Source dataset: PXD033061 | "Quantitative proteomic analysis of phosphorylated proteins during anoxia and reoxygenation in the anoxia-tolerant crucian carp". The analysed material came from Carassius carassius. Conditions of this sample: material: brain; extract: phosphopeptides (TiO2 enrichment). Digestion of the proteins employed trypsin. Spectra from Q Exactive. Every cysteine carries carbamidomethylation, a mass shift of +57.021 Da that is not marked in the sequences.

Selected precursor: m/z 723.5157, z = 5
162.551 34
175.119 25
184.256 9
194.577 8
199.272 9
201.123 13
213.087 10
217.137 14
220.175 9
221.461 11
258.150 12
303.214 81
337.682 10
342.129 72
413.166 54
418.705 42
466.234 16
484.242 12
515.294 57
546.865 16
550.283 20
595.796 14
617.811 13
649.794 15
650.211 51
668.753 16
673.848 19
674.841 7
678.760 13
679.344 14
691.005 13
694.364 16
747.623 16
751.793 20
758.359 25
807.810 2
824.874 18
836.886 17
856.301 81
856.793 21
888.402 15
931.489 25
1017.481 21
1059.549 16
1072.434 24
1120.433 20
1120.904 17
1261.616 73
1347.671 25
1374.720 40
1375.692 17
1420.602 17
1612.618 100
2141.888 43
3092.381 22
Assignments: y1 175.119; y2 303.214; y4 515.294; y4^2 258.150; y7 888.402; y11^2 678.760; y19^2 1120.433; b5 550.283; b9 931.489; b11^2 595.796; b12 1261.616; b13 1374.720; y13-H3PO4^2 751.793; y14-NH3^2 856.301; y19-H3PO4 2141.888; b13-NH3^2 679.344; a2 217.137; DP internal 213.087; PED internal 342.129; PEDA internal 413.166
Ranking: {"MLPHAPGVQMQAIPEDAVQEDS(ph)GDEEEDPDKR": "90%"}
Modifications: phosphorylation on S22
Calculated mass: 3612.5386 Da
Precursor error: +1.0 ppm
Matched intensity: 50%
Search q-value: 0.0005
Order not fixed by the main ion series: M1-A5, P6-Q9, M10-Q11, P14-D21, S22-E25, E26-D28, P29-D30